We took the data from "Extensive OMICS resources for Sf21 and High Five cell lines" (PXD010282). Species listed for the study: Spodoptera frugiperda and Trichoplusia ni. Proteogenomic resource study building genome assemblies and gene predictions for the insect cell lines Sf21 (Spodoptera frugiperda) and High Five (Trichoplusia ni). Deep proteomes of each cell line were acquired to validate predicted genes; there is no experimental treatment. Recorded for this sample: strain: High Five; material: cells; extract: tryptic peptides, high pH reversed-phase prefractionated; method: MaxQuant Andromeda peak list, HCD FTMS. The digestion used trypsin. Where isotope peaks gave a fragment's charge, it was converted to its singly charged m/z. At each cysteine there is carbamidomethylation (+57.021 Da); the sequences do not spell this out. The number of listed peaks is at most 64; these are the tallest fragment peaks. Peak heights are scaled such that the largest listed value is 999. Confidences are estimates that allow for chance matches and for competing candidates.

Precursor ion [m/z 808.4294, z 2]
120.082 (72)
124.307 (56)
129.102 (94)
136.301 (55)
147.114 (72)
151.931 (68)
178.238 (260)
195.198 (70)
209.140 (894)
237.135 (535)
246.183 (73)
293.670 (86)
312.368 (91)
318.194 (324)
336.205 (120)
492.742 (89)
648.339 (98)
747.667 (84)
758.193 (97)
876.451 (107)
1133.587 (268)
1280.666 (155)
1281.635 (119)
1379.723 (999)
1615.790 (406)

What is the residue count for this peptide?
15 residues in total.

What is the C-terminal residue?
That is lysine (K).

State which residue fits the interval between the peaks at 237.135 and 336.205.
The residue mass of valine (V) is 99.068, which matches the gap of 99.070.

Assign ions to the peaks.
| m/z | ion |
|---|---|
| 120.082 | F immonium |
| 129.102 | y1-H2O |
| 147.114 | y1 |
| 209.140 | a2 |
| 237.135 | b2 |
| 246.183 | y2 |
| 318.194 | b3-H2O |
| 336.205 | b3 |
| 648.339 | y6 |
| 876.451 | y8 |
| 1133.587 | y11 |
| 1280.666 | y12 |
| 1379.723 | y13 |

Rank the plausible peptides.
HVVFGTVVEGMDVVK
Posterior probability: 99%